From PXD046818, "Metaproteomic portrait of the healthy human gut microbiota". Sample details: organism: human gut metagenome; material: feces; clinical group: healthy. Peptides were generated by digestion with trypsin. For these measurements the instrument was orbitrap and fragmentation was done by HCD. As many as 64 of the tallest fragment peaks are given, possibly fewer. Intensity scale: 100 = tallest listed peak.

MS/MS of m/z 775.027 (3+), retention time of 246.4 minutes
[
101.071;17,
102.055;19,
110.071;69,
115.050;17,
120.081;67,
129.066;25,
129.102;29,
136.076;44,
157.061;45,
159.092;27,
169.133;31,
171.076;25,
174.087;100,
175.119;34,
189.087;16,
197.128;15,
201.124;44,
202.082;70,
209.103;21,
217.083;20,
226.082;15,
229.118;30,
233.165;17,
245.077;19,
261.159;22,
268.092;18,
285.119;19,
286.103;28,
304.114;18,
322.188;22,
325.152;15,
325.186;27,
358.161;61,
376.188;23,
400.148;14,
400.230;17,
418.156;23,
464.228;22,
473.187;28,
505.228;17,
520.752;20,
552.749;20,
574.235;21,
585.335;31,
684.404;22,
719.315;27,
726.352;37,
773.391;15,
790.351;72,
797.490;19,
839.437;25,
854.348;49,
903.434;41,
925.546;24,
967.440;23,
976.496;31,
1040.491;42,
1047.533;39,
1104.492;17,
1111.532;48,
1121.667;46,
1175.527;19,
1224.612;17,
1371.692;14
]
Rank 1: NSTDLEDIFIAHIAGM[Oxidation]DAM[Oxidation]AR (prob. 90%)
Theoretical neutral mass: 2322.0620 Da | Matched intensity: 56% | Cleavages seen: 8 of 20 | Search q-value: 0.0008
Annotation:
- 175.119: y1
- 464.228: y4
- 854.348: y8
- 967.440: y9
- 1104.492: y10
- 552.749: y10²⁺
- 1175.527: y11
- 202.082: b2
- 418.156: b4
- 400.230: y4-CH4SO
- 719.315: y7-CH4SO
- 790.351: y8-CH4SO
- 903.434: y9-CH4SO
- 1040.491: y10-CH4SO
- 520.752: y10-CH4SO²⁺
- 1111.532: y11-CH4SO
- 1224.612: y12-CH4SO
- 1371.692: y13-CH4SO
- 285.119: b3-H2O
- 286.103: b3-NH3
- 400.148: b4-H2O
- 174.087: a2
- 304.114: internal-STD
- 322.188: internal-IAH
- 358.161: internal-DLE
- 376.188: internal-DIF
- 473.187: internal-DLED
- 505.228: internal-EDIF
- 102.055: imm E
- 110.071: imm H
- 120.081: imm F